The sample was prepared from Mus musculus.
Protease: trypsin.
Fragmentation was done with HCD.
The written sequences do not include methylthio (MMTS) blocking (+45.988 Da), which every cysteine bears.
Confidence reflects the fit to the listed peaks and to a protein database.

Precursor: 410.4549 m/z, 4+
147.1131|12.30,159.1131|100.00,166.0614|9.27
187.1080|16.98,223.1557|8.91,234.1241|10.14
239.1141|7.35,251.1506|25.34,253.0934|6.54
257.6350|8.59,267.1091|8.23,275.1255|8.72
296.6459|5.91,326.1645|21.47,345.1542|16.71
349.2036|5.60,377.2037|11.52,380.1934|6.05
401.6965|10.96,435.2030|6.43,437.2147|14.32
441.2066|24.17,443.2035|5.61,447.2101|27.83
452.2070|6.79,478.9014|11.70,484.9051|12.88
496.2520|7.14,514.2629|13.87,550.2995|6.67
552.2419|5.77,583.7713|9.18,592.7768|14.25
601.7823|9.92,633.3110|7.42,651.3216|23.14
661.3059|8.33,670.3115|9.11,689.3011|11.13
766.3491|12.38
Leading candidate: DIVWEPPVEPDNTK (confidence 90%)
Elemental formula: C74H111N17O25
Calculated monoisotopic mass: 1637.7937 Da
Bond coverage: 4 of 13
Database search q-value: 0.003
Ions assigned: 147.1131 = y1 | 239.1141 = y4(2+) | 401.6965 = y7(2+) | 514.2629 = b4 | 496.2520 = b4-H2O